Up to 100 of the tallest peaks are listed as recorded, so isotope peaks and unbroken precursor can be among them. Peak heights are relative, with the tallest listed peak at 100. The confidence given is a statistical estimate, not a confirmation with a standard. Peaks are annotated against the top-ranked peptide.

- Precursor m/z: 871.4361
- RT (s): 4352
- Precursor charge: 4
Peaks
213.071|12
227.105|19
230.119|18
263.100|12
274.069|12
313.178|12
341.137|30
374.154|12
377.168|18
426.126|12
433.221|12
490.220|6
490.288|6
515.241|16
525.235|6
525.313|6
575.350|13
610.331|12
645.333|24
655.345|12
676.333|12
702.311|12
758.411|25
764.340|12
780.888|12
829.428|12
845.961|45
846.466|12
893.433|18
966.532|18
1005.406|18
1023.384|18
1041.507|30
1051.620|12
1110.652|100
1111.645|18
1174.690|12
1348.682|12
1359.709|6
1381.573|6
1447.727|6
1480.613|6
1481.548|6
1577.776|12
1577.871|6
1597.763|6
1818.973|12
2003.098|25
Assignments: 645.333 [y5], 758.411 [y6 +I], 829.428 [y7 +A], 1110.652 [y10 +PAL], 1348.682 [y12 +TH], 1577.776 [y14 +ND], 845.961 [y15^2 +L], 1818.973 [y16 +Q], 966.532 [y17^2 +I], 2003.098 [y18 +A], 1041.507 [y28^3], 1381.573 [b13], 1480.613 [b14 +V], 780.888 [y14-NH3^2], 1023.384 [b10-H2O], 227.105 [internal-PE], 263.100 [internal-FD], 846.466 [y15^2+i], 1111.645 [y10+i]
What it could be: {"DGMGTVFDAFPDQVAIQLNDTHPALAIPELMR": 0.90}
Modifications: none
Calculated monoisotopic mass: 3481.7010 Da
Share of listed intensity explained: 55%
Cleavages seen: 12 of 31
Residues whose order the peaks leave open: D1-G4, T5-Q13, N19-D20, T21-H22, P23-L25, P28-R32

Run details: enzyme=trypsin.